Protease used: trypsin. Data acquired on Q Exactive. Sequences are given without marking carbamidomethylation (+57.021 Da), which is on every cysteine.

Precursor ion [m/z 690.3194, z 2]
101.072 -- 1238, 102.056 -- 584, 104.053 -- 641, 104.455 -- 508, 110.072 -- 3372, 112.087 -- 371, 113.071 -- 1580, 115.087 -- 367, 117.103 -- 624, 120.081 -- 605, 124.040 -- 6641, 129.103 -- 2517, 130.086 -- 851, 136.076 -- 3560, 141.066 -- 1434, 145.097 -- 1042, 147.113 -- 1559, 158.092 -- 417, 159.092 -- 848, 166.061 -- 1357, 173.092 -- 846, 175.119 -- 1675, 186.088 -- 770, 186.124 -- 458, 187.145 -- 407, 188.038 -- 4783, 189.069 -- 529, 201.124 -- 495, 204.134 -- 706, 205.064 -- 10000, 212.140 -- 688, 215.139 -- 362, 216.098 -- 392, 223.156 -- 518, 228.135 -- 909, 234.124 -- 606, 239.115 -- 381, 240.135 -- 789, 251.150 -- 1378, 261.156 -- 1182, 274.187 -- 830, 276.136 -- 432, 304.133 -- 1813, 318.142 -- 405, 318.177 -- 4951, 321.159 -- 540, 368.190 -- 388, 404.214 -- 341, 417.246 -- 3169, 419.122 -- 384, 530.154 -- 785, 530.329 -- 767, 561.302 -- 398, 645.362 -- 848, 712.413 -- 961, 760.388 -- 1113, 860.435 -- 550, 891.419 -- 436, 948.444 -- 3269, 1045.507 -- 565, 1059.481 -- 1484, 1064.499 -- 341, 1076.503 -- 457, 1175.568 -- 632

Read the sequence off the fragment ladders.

With m/z 690.3194 and charge 2+, the precursor has a neutral mass of 1378.624 Da.

From the C-terminus, the y series, with water plus one proton (19.018) as its origin:
y1 147.113: +128.095 = K
y2 204.134: +57.021 = G
y3 261.156: +57.022 = G
y4 318.177: +57.021 = G
y5 417.246: +99.069 = V
y6 530.329: +113.083 = L/I
y7 645.362: +115.033 = D
y8 760.388: +115.026 = D
y9 891.419: +131.031 = M
y10 948.444: +57.025 = G
y11 1076.503: +128.059 = Q
y12 1175.568: +99.065 = V
Delta (MH+ - last y): 204.06 = a gap, perhaps G + M(+15.99)

b series from the N-terminal end, starting value H+ (1.007):
b2 205.064: +204.057 = a gap, perhaps G + M(+15.99)
b3 304.133: +99.069 = V

These steps get as far as (204.057 Da)VQGMDDLVGGGK, leaving the gaps open. I and L are not distinguished.

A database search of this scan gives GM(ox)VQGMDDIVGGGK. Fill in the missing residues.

- GM(ox): calculated 204.057, observed 204.057
Calculated mass 1378.622 Da; observed 1378.624 Da.

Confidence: very high
Matched peaks:
147.113  y(1)
204.134  y(2)
261.156  y(3)
318.177  y(4)
417.246  y(5)
530.329  y(6)
645.362  y(7)
760.388  y(8)
891.419  y(9)
948.444  y(10)
1076.503  y(11)
1175.568  y(12)
205.064  b(2)
304.133  b(3)
129.103  y(1)-H2O
130.086  y(1)-NH3
186.124  y(2)-H2O
1059.481  y(11)-NH3
141.066  b(2)-CH4SO
240.135  b(3)-CH4SO
368.190  b(4)-CH4SO
276.136  a(3)
158.092  QG-CO internal
186.088  QG internal
189.069  GM internal
228.135  VQ internal
419.122  GMDD internal
101.072  Imm-Q
104.053  Imm-M